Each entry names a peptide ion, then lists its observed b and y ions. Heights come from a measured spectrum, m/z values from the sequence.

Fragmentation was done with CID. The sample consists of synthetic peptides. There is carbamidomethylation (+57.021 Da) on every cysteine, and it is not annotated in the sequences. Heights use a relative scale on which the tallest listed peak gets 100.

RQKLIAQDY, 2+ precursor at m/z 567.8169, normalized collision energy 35
(182.081 3%) = y_1+, (285.167 4%) = b_2+, (297.108 9%) = y_2+, (320.219 1%) = b_5++, (355.737 2%) = b_6++, (413.262 10%) = b_3+
(419.767 12%) = b_7++, (425.167 6%) = y_3+, (477.280 100%) = b_8++, (489.766 1%) = y_8++, (496.204 10%) = y_4+, (526.346 13%) = b_4+
(609.288 4%) = y_5+, (639.430 53%) = b_5+, (710.467 26%) = b_6+, (722.372 2%) = y_6+, (838.526 10%) = b_7+, (850.467 2%) = y_7+
(953.553 1%) = b_8+, (978.525 1%) = y_8+

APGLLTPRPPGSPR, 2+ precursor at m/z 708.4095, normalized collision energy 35
(226.119 12%) = b_3+, (272.172 14%) = y_2+, (339.203 21%) = b_4+, (359.204 6%) = y_3+, (383.720 17%) = y_7++, (416.225 9%) = y_4+
(432.246 15%) = y_8++, (452.274 15%) = b_9++, (452.287 15%) = b_5+, (482.770 21%) = y_9++, (513.278 17%) = y_5+, (529.311 9%) = b_11++
(539.312 12%) = y_10++, (553.334 21%) = b_6+, (595.854 74%) = y_11++, (610.331 100%) = y_6+, (621.354 13%) = b_13++, (624.365 60%) = y_12++
(650.387 53%) = b_7+, (766.432 8%) = y_7+, (806.488 59%) = b_8+, (863.485 24%) = y_8+, (903.541 52%) = b_9+, (964.532 18%) = y_9+
(1000.594 8%) = b_10+, (1057.615 14%) = b_11+, (1077.616 7%) = y_10+, (1144.647 17%) = b_12+, (1190.700 3%) = y_11+, (1241.700 20%) = b_13+
(1247.722 3%) = y_12+

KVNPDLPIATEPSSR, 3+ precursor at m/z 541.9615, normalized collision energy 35
(175.095 1%) = y_3++, (175.119 1%) = y_1+, (223.622 5%) = y_4++, (228.171 1%) = b_2+, (262.151 1%) = y_2+, (277.650 1%) = b_5++
(288.143 1%) = y_5++, (334.192 1%) = b_6++, (338.667 6%) = y_6++, (342.214 2%) = b_3+, (349.183 2%) = y_3+, (374.185 6%) = y_7++
(382.719 16%) = b_7++, (439.261 7%) = b_8++, (439.266 7%) = b_4+, (446.236 100%) = y_4+, (474.779 25%) = b_9++, (479.254 8%) = y_9++
(525.303 17%) = b_10++, (535.796 98%) = y_10++, (554.293 1%) = b_5+, (575.278 12%) = y_5+, (589.824 57%) = b_11++, (638.351 1%) = b_12++
(641.836 1%) = y_12++, (667.377 15%) = b_6+, (676.326 15%) = y_6+, (681.867 1%) = b_13++, (698.857 1%) = y_13++, (747.363 9%) = y_7+
(748.391 3%) = y_14++, (764.430 1%) = b_7+, (860.447 2%) = y_8+, (877.514 12%) = b_8+, (948.551 5%) = b_9+, (957.500 1%) = y_9+
(1049.599 1%) = b_10+, (1178.642 2%) = b_11+

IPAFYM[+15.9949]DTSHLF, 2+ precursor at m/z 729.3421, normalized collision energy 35
(211.144 1%) = b_2+, (279.170 3%) = y_2+, (282.181 2%) = b_3+, (360.172 1%) = y_6++, (416.229 3%) = y_3+, (429.250 3%) = b_4+
(433.689 1%) = y_7++, (503.261 2%) = y_4+, (588.755 1%) = y_9++, (590.261 100%) = b_10++, (592.313 3%) = b_5+, (604.309 7%) = y_5+
(624.274 2%) = y_10++, (646.803 54%) = b_11++, (672.800 58%) = y_11++, (719.336 1%) = y_6+, (739.348 1%) = b_6+, (854.375 9%) = b_7+
(866.371 6%) = y_7+, (955.423 2%) = b_8+, (1029.435 12%) = y_8+, (1042.455 4%) = b_9+, (1176.503 8%) = y_9+, (1179.514 8%) = b_10+
(1247.540 9%) = y_10+, (1292.598 1%) = b_11+, (1344.593 2%) = y_11+

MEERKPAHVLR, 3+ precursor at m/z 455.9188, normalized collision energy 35
(175.119 18%) = y_1+, (194.139 1%) = y_3++, (261.090 17%) = b_2+, (262.669 70%) = y_4++, (273.621 1%) = b_4++, (288.203 30%) = y_2+
(298.187 3%) = y_5++, (337.668 6%) = b_5++, (346.714 42%) = y_6++, (386.195 8%) = b_6++, (387.271 92%) = y_3+, (390.133 9%) = b_3+
(410.761 9%) = y_7++, (421.713 12%) = b_7++, (488.812 63%) = y_8++, (490.243 67%) = b_8++, (524.330 57%) = y_4+, (539.777 18%) = b_9++
(546.234 9%) = b_4+, (553.333 83%) = y_9++, (595.367 23%) = y_5+, (596.319 19%) = b_10++, (617.854 100%) = y_10++, (674.329 32%) = b_5+
(692.420 23%) = y_6+, (771.382 1%) = b_6+, (820.515 4%) = y_7+, (842.419 21%) = b_7+, (979.478 1%) = b_8+, (1078.546 1%) = b_9+

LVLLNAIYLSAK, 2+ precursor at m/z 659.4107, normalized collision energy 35
(213.160 17%) = b_2+, (218.150 2%) = y_2+, (305.182 7%) = y_3+, (326.244 33%) = b_3+, (383.229 1%) = y_7++, (418.266 6%) = y_4+
(439.328 22%) = b_4+, (440.250 6%) = y_8++, (496.792 4%) = y_9++, (553.334 46%) = y_10++, (553.371 46%) = b_5+, (581.329 24%) = y_5+
(602.869 7%) = y_11++, (624.408 14%) = b_6+, (694.413 21%) = y_6+, (737.492 5%) = b_7+, (765.451 31%) = y_7+, (879.493 100%) = y_8+
(900.555 3%) = b_8+, (992.578 26%) = y_9+, (1013.639 5%) = b_9+, (1100.671 2%) = b_10+, (1105.662 42%) = y_10+, (1171.708 3%) = b_11+
(1204.730 1%) = y_11+

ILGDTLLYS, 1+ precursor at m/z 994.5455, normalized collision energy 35
(284.197 1%) = b_3+, (382.197 1%) = y_3+, (399.224 9%) = b_4+, (495.281 1%) = y_4+, (500.271 19%) = b_5+, (596.329 2%) = y_5+
(613.356 54%) = b_6+, (711.356 1%) = y_6+, (726.440 71%) = b_7+, (768.377 3%) = y_7+, (881.461 1%) = y_8+, (889.503 100%) = b_8+

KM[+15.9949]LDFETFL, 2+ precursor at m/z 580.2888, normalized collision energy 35
(276.138 3%) = b_2+, (279.170 47%) = y_2+, (380.218 17%) = y_3+, (389.222 7%) = b_3+, (441.207 16%) = b_7++, (504.249 12%) = b_4+
(509.261 14%) = y_4+, (514.742 85%) = b_8++, (651.317 21%) = b_5+, (656.329 6%) = y_5+, (771.356 3%) = y_6+, (780.360 43%) = b_6+
(881.407 100%) = b_7+, (884.440 4%) = y_7+, (1028.476 44%) = b_8+

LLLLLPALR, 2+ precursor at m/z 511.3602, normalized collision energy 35
(175.119 1%) = y_1+, (227.175 33%) = b_2+, (285.192 1%) = y_5++, (288.203 1%) = y_2+, (340.259 30%) = b_3+, (359.240 1%) = y_3+
(398.276 19%) = y_7++, (453.344 45%) = b_4+, (454.818 8%) = y_8++, (456.293 100%) = y_4+, (566.428 74%) = b_5+, (569.377 66%) = y_5+
(663.480 1%) = b_6+, (682.461 42%) = y_6+, (734.517 1%) = b_7+, (795.545 74%) = y_7+, (847.602 1%) = b_8+, (908.629 1%) = y_8+

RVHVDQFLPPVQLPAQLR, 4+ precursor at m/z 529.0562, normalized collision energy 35
(175.119 1%) = y_1+, (197.121 1%) = b_3++, (203.115 1%) = b_5+++, (244.153 1%) = y_4++, (256.177 1%) = b_2+, (288.203 1%) = y_2+
(292.679 27%) = y_5++, (294.824 1%) = b_7+++, (304.169 1%) = b_5++, (332.519 1%) = b_8+++, (349.221 7%) = y_6++, (364.870 8%) = b_9+++
(368.198 1%) = b_6++, (393.236 1%) = b_3+, (397.221 16%) = b_10+++, (413.251 8%) = y_7++, (416.262 3%) = y_3+, (430.244 11%) = b_11+++
(441.733 2%) = b_7++, (462.785 1%) = y_8++, (472.930 58%) = b_12+++, (487.299 4%) = y_4+, (492.304 1%) = b_4+, (498.275 18%) = b_8++
(510.624 100%) = b_13+++, (511.311 26%) = y_9++, (542.975 1%) = b_14+++, (546.801 4%) = b_9++, (559.838 2%) = y_10++, (566.654 1%) = b_15+++
(584.352 73%) = y_5+, (595.327 1%) = b_10++, (607.331 1%) = b_5+, (609.341 1%) = b_16+++, (616.380 2%) = y_11++, (644.862 17%) = b_11++
(653.039 1%) = y_17+++, (697.436 15%) = y_6+, (708.891 82%) = b_12++, (753.943 1%) = y_13++, (765.433 36%) = b_13++, (811.457 1%) = y_14++
(825.494 5%) = y_7+, (849.478 1%) = b_15++, (860.991 1%) = y_15++, (882.458 1%) = b_7+, (924.562 1%) = y_8+, (929.520 1%) = y_16++
(995.542 1%) = b_8+, (1021.615 1%) = y_9+, (1092.595 1%) = b_9+